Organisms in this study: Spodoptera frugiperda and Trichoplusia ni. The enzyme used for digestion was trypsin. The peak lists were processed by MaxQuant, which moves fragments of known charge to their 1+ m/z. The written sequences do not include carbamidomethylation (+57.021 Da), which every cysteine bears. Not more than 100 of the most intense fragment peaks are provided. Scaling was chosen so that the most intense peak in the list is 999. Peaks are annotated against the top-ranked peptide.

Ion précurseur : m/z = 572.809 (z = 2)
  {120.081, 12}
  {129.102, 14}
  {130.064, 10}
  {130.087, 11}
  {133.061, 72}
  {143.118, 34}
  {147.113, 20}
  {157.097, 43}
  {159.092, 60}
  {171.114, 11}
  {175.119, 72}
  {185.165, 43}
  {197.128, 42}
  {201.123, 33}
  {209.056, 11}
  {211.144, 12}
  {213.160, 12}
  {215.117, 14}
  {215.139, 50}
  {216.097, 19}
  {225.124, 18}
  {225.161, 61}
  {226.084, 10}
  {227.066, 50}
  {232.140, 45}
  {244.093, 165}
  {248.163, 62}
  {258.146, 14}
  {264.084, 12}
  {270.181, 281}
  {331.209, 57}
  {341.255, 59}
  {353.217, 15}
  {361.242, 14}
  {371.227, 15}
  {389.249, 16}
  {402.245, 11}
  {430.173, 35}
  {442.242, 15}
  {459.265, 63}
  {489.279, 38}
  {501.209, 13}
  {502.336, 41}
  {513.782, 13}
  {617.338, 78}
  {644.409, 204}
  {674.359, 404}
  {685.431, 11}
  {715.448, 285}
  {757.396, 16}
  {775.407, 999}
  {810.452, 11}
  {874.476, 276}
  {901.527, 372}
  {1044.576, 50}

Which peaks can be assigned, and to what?
y1 +R at 175.119, y3 +TL at 389.249, y4 +L at 502.336, y6 +AA at 644.409, y7 +A at 715.448, y8 +W at 901.527, b2 +DQ at 244.093, b3 +W at 430.173, b4 +A at 501.209, b2-H2O at 226.084, b2-NH3 at 227.066, a2 at 216.097, immonium W at 159.092

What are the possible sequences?
DQWAAALTLR, 99%

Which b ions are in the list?
b2, b3 and b4.

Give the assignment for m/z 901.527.
It is y8 at m/z 901.527: the last 8 residues (WAAALTLR), charge 1+.

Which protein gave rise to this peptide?
Ubiquitin-conjugating enzyme E2-22 kDa (LOC118264940, A0A9R0CYB4, Spodoptera frugiperda), residues 98 to 107; number of other genes with the same peptide: 2.